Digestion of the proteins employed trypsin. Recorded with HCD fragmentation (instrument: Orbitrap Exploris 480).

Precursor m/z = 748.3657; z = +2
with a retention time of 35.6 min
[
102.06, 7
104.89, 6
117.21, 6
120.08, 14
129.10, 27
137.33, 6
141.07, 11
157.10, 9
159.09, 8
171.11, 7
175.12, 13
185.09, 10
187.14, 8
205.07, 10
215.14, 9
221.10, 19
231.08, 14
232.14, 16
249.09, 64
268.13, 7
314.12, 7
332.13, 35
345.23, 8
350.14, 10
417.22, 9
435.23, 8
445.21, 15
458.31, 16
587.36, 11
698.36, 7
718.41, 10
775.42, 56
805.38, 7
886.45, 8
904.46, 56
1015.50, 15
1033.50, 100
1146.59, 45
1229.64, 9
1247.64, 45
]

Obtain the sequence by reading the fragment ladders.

Precursor: m/z 748.3657; charge: 2+; neutral mass: 1494.717 Da.

y series | from C-terminus | start H2O + H+ (19.018):
y1 175.12: +156.10 = R
y2 232.14: +57.02 = G
y3 345.23: +113.09 = L/I
y4 458.31: +113.08 = L/I
y5 587.36: +129.05 = E
y6 718.41: +131.05 = M
y7 775.42: +57.01 = G
y8 904.46: +129.04 = E
y9 1033.50: +129.04 = E
y10 1146.59: +113.09 = L/I
y11 1247.64: +101.05 = T
Step from the final y ion to the whole peptide (MH+): 248.08 = perhaps M(+15.99) + T (order unknown)

From the N-terminus, the b series, with one proton (1.007) as its origin:
b2 249.09: +248.08 = perhaps M(+15.99) + T (order unknown)
b3 350.14: +101.05 = T

Reading, N- to C-terminus: [248.08]TLEEGMELLGR (unresolved stretches are given as masses). Each L may be isoleucine.

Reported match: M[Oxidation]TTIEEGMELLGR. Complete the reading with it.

The gap of 248.08 is M[Oxidation]T, calculated 248.083.
The whole peptide comes to 1494.706 Da, against 1494.717 measured.

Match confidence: secure, 99%
Assignments:
mz,ion
175.12,y1
232.14,y2
345.23,y3
458.31,y4
587.36,y5
718.41,y6
775.42,y7
904.46,y8
1033.50,y9
1146.59,y10
1247.64,y11
249.09,b2
350.14,b3
886.45,y8-H2O
1015.50,y9-H2O
1229.64,y11-H2O
185.09,b2-CH4SO
231.08,b2-H2O
332.13,b3-H2O
445.21,b4-H2O
221.10,a2
171.11,internal LG
187.14,internal TI-CO
215.14,internal TI
102.06,imm. E